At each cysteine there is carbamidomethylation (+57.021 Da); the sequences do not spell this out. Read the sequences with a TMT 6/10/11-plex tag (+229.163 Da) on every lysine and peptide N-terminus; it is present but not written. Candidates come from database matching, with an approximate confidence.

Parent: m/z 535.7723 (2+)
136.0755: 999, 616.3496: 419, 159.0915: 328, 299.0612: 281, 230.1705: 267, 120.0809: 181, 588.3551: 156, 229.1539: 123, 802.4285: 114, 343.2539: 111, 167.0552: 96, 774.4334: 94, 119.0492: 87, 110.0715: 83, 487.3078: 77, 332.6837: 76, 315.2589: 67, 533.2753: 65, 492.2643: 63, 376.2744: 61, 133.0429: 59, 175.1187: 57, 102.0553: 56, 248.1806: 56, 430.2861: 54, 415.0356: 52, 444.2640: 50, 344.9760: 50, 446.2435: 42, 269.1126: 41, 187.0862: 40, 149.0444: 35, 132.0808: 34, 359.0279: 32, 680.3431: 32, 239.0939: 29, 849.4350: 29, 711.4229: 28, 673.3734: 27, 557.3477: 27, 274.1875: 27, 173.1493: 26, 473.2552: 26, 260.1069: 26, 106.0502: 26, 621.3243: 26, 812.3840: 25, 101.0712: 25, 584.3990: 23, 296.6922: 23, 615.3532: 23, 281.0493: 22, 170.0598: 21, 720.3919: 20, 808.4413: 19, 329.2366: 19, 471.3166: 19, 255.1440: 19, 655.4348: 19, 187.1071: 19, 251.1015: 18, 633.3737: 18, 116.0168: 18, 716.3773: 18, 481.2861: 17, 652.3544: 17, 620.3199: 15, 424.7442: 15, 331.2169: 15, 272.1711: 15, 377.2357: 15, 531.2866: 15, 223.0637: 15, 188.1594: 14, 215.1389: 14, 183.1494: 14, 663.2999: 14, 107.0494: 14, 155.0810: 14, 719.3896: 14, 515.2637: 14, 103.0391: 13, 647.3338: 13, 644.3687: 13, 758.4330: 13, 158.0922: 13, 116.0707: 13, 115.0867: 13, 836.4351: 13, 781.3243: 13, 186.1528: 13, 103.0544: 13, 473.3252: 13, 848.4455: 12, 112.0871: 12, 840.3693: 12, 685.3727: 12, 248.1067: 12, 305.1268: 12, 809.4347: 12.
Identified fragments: 106.0502 = y1 +S; 269.1126 = y2 +Y; 343.2539 = b1 +I; 430.2861 = b2 +S; 487.3078 = b3 +G; 616.3496 = b4 +E; 802.4285 = b5 +W; 251.1015 = y2-H2O; 315.2589 = a1; 588.3551 = a4; 774.4334 = a5; 102.0553 = E immonium; 136.0755 = Y immonium; 159.0915 = W immonium; 230.1705 = whole tag
Plausible peptides:
1. ISGEWYS	very likely, 95%
Modifications: only the fixed ones | Elemental formula: C47[13C]4H72N9[15N]O15 | Monoisotopic mass: 1069.5283 Da | Cleavages seen: 6 of 6 | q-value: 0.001 | Precursor neutral mass: 1069.530 Da | Peptide ends: one end was not made by the enzyme | Stretches of unproven order: none

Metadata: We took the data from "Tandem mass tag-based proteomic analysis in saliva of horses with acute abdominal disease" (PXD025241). Material from Equus caballus was analysed. Recorded for this sample: material: saliva; mixed conditions: acute abdominal disease and healthy horses with pooled internal standard. Proteins were digested with trypsin. Acquisition was done on Q Exactive Plus.